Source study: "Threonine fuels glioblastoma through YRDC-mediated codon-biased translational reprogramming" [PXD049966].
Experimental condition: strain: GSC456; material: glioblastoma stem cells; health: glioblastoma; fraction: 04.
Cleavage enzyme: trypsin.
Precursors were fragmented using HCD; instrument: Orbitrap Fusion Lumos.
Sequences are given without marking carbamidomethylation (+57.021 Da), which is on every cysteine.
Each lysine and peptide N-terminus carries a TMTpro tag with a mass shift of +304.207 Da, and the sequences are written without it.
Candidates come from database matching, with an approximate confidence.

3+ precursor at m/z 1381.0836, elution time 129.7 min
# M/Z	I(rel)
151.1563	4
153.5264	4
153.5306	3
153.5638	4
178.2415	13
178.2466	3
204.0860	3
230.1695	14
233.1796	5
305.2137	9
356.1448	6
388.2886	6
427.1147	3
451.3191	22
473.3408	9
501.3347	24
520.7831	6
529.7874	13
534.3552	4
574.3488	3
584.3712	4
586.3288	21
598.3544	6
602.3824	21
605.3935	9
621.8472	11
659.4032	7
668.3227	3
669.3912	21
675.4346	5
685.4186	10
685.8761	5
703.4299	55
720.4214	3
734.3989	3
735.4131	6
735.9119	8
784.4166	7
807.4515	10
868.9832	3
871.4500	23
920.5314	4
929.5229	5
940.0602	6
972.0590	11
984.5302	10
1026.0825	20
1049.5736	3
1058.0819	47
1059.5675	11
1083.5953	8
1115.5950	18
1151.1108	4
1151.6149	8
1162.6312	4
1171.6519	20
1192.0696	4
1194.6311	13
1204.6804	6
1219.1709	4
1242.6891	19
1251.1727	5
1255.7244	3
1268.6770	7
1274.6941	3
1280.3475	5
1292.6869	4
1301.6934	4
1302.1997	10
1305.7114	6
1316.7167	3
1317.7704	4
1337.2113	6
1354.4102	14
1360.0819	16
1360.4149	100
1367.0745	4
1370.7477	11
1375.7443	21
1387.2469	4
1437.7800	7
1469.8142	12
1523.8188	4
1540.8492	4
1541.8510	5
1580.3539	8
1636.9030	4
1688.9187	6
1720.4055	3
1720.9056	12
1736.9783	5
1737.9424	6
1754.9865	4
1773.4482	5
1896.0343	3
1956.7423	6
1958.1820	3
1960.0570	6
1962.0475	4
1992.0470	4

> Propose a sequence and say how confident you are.
PVTTPEEIAQVATISANGDKEIGNIISDAM[+15.9949]K (99%)

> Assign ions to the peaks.
b4 at 703.43; y14(2+) at 1058.08; b2 at 501.33; y5 at 871.45; y1 at 451.32; y3 at 669.39; b3 at 602.38; b8 at 1171.65; y14-64(2+) at 1026.08; b9 at 1242.69; y8-17 at 1194.63; b11 at 1469.81; y12(2+) at 972.06; b10 at 1370.75; b4-18 at 685.42; y5-64 at 807.45; y6 at 984.53; y3-64 at 605.39; tag ion at 305.21; a2 at 473.34; y9 at 1268.68; y4 at 784.42; y12-64(2+) at 940.06; y9-64 at 1204.68; b14-17 at 1737.94; y2 at 598.35; int PEE at 356.14; b12 M+1 at 1541.85; b14-18 at 1736.98; a4 at 675.43; b6 at 929.52; b3-18 at 584.37; b12 at 1540.85; b12-17 at 1523.82; y2-64 at 534.36; y19-17(2+) at 1292.69; b14 at 1754.99; y10-64 at 1317.77; y6-64 at 920.53; int GDKE at 734.40; int PEEIAQ at 668.32; y4-64 at 720.42; y14-17(2+) at 1049.57; b16-17 at 1896.03

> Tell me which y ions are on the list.
y1, y2, y3, y4, y5, y6, y9, y12 and y14.